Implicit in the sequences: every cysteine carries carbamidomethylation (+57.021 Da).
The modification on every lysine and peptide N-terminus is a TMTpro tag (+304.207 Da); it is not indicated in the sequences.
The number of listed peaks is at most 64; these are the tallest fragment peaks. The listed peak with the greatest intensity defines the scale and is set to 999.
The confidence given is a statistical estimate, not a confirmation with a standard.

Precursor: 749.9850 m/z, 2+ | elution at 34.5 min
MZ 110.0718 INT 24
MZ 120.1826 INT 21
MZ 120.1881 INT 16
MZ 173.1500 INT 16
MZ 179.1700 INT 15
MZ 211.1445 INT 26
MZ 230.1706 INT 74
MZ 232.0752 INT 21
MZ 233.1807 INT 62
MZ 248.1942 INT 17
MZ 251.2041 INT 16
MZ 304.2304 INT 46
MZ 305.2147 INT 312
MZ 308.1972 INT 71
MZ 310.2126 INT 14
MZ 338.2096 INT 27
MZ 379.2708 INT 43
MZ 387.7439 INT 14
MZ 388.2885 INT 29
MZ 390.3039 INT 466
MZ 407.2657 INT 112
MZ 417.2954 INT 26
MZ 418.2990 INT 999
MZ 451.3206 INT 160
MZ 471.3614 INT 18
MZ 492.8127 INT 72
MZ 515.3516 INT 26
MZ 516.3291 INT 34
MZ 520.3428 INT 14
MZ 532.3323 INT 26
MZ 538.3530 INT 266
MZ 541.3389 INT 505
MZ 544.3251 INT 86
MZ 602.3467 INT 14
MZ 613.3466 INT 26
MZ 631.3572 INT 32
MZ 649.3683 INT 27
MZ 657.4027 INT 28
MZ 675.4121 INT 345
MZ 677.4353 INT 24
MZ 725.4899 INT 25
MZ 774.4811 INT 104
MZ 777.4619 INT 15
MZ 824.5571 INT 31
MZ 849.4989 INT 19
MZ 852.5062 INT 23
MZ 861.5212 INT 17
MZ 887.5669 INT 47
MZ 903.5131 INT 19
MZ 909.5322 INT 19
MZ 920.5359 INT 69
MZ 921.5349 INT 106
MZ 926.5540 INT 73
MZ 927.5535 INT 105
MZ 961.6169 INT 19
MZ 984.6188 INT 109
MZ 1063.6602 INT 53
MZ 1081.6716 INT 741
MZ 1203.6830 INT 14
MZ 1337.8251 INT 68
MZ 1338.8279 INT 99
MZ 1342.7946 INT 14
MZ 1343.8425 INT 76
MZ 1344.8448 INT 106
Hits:
1) IPPLVHSK (confidence 99%)
Theoretical neutral mass: 1497.9528 Da; Intensity explained: 77%; Stretches of unproven order: none
Assignments: 451.3206 -> y1 +K, 538.3530 -> y2 +S, 675.4121 -> y3 +H, 774.4811 -> y4 +V, 387.7439 -> y4++, 887.5669 -> y5 +L, 984.6188 -> y6 +P, 492.8127 -> y6++, 1081.6716 -> y7 +P, 541.3389 -> y7++, 418.2990 -> b1 +I, 515.3516 -> b2 +P, 725.4899 -> b4 +PL, 824.5571 -> b5 +V, 961.6169 -> b6 +H, 520.3428 -> y2-H2O, 657.4027 -> y3-H2O, 1063.6602 -> y7-H2O, 532.3323 -> y7-H2O++, 390.3039 -> a1, 211.1445 -> internal PL, 308.1972 -> internal PPL, 310.2126 -> internal PLV, 407.2657 -> internal PPLV, 544.3251 -> internal PPLVH, 631.3572 -> internal PPLVHS, 110.0718 -> imm(H), 305.2147 -> cleaved tag

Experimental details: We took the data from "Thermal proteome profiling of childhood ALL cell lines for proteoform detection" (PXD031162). The sample originates from Homo sapiens. Sample conditions: material: cells; health: childhood B cell precursor acute lymphoblastic leukemia; extract: soluble protein after heat treatment; fraction: 57. Enzyme: trypsin. Instrument: Q Exactive HF; fragmentation: HCD.